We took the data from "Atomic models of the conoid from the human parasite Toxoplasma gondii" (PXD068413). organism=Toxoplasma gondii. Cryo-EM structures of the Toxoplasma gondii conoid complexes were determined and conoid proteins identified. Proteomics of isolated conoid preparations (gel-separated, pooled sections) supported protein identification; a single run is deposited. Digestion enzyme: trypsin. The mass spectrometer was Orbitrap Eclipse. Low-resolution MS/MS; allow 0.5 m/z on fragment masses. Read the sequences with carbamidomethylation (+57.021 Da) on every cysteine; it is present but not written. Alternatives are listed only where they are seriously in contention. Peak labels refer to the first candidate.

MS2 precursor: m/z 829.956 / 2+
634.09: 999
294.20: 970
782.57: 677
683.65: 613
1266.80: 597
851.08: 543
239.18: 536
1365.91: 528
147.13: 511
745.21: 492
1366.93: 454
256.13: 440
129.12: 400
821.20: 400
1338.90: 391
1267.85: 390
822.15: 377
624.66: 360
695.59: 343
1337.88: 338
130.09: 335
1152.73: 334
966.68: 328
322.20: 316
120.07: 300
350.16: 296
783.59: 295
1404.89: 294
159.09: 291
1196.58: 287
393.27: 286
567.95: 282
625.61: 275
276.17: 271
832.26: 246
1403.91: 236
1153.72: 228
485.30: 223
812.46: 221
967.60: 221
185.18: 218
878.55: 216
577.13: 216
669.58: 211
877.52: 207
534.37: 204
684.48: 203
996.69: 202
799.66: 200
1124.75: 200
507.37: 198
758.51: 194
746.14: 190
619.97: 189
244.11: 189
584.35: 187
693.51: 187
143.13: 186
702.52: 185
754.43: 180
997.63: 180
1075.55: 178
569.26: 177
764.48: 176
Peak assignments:
ion	m/z
y1	147.13
y2	294.20
y4	507.37
y5	693.51
y7	877.52
y13	1403.91
y13^2	702.52
b2	256.13
b6	624.66
b7	695.59
b8	782.57
b10	966.68
b11	1152.73
b11^2	577.13
b12	1266.80
b12^2	634.09
b13	1365.91
b13^2	683.65
y1-H2O	129.12
y2-H2O	276.17
b2-NH3	239.18
b8-H2O	764.48
a11	1124.75
y3 or b4-NH3	393.27
prec-H2O^2	821.20
immonium F	120.07
immonium W	159.09
b8+i	783.59
b10+i	967.60
b11+i	1153.72
b12+i	1267.85
b13+i	1366.93
Candidate peptides:
- VRPGTIASPSWNVFK: near certain, 99%
Formula: C77H119N21O20
Monoisotopic mass: 1657.8940 Da
Cleavages seen: 9 of 14
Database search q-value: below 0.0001
Source protein: Transmembrane protein (TGME49_312150, A0A125YW17)
Position in protein: 450-464
Organism: Toxoplasma gondii
Measured neutral mass: 1657.897 Da
Order not fixed by the main ion series: V1-R2, P3-I6, P9-S10